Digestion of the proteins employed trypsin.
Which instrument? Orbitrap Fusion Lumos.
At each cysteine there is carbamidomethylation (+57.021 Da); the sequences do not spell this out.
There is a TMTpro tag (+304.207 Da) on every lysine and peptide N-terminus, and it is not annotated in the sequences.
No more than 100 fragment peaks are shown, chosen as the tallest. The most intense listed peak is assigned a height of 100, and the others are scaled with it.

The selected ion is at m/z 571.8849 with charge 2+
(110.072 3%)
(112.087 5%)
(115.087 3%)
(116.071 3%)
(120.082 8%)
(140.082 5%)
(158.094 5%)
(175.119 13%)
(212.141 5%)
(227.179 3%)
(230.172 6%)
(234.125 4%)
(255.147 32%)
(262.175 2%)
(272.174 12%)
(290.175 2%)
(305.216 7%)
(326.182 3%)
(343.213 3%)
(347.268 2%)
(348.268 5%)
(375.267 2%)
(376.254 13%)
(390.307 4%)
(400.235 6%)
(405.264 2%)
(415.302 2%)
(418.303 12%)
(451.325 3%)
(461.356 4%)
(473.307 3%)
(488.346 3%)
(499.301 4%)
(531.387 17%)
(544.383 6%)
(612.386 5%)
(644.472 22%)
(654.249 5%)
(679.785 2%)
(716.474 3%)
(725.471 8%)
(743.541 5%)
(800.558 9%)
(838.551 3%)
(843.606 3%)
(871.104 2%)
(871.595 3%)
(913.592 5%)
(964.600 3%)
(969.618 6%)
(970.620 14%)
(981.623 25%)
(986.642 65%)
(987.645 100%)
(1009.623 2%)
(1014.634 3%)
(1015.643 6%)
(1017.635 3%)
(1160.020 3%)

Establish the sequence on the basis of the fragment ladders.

Neutral mass 1141.755 Da (precursor m/z 571.8849, 2+).

y ladder from the C-terminus, baseline water + proton = 19.018:
y1 175.119: +156.101 = R
y2 272.174: +97.055 = P
y3 343.213: +71.039 = A
y4 400.235: +57.022 = G
y5 499.301: +99.066 = V
y6 612.386: +113.085 = L/I
y7 725.471: +113.085 = L/I
Final y -> MH+: 417.29 = L/I with the terminal +304.21

b-ion series, N-terminus onward, starting at 1.007 (a proton):
b1 418.303: +417.296 = L/I with the terminal +304.21
b2 531.387: +113.084 = L/I
b3 644.472: +113.085 = L/I
b4 743.541: +99.069 = V
b5 800.558: +57.017 = G
b6 871.595: +71.037 = A
Step from the last b ion to MH+ less water: 253.16 = a gap that may be P + R (this step gives no order)

The matching sequence is LLLVGAPR, which has a calculated mass of 1141.751 Da. Caveat: nothing in these steps tells L from I.

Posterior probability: 0.99
Identified fragments: y2-NH3 at 255.147; b3 at 644.472; b2 at 531.387; y1 at 175.119; b1 at 418.303; y2 at 272.174; b5 at 800.558; y7 at 725.471; tag ion at 305.216; y4 at 400.235; b4 at 743.541; y1-NH3 at 158.094; imm. R-NH3 at 112.087; y6 at 612.386; a1 at 390.307; y5 at 499.301; b6 at 871.595; y3 at 343.213; a6 at 843.606; y3-NH3 at 326.182